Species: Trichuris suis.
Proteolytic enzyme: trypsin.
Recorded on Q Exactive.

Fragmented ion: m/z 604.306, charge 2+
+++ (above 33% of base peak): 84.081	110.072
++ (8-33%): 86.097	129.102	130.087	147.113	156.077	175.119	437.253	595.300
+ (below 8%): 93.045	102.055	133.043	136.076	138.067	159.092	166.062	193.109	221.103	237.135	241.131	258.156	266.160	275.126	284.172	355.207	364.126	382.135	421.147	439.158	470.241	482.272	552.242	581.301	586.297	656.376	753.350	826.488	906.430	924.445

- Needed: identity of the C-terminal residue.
  It is lysine (K).

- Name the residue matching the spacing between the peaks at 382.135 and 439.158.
  Gap: 57.023 | Match: glycine (G) | Residue mass: 57.021

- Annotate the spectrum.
  y1 +K = 147.113, y2 +H = 284.172, y3 +A = 355.207, y6 +TSI = 656.376, y8 +GI = 826.488, y9++ +H = 482.272, b3 +EDH = 382.135, b4 +G = 439.158, b5 +I = 552.242, b9 = 924.445, y1-H2O = 129.102, y1-NH3 = 130.087, y2-H2O = 266.160, b3-H2O = 364.126, b4-H2O = 421.147, b9-H2O = 906.430, a1 = 102.055, p-H2O++ = 595.300, immonium K-NH3 = 84.081, immonium L/I = 86.097, immonium H = 110.072

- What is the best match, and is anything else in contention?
    EDHGITSIAHK (0.99)